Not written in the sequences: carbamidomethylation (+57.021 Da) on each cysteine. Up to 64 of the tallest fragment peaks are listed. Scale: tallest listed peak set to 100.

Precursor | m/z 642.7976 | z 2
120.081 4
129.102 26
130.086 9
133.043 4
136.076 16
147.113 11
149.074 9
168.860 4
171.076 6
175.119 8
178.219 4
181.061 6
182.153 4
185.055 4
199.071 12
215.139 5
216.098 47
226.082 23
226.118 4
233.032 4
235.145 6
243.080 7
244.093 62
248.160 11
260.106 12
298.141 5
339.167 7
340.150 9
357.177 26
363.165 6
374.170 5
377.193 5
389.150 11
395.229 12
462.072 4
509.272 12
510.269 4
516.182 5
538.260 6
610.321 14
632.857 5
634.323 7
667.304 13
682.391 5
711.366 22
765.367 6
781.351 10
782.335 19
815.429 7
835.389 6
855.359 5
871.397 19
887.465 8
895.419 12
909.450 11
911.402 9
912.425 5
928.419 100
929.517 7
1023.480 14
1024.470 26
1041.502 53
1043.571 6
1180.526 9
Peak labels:
- y8, 928.419
- b2, 244.093
- y9, 1041.502
- a2, 216.098
- y1-H2O, 129.102
- b3, 357.177
- y9-NH3, 1024.470
- b2-H2O, 226.082
- y6, 711.366
- y7, 871.397
- y5, 610.321
- y4, 509.272
- y3, 395.229
- y2, 248.160
- y1, 147.113
- b3-NH3, 340.150
- y1-NH3, 130.086
- b3-H2O, 339.167
- internal-TNF, 363.165
- imm F, 120.081
- imm C(cam), 133.043
Top hit: NELGCTTNFTK (confident, 99%)
PTMs: only the fixed ones | Elemental formula: C53H85N15O20S | Monoisotopic mass: 1283.5816 Da | Precursor mass error: -0.7 ppm | Cleavages seen: 9 of 10 | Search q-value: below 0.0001 | Residues whose order the peaks leave open: N1-E2
Probably mixed in: MQEINEAYER [z=2] - y1 175.119, b2 260.106, b3 389.150, y4 538.260, y5 667.304, y6 781.351, y8 1023.480

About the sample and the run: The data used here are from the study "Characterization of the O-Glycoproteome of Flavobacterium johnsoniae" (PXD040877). The sample is from Flavobacterium johnsoniae UW101. Experimental condition: strain: UW101; extract: SDS-PAGE gel bands, trypsin digest. Enzyme used for proteolysis: trypsin. Source instrument: Orbitrap Fusion Lumos.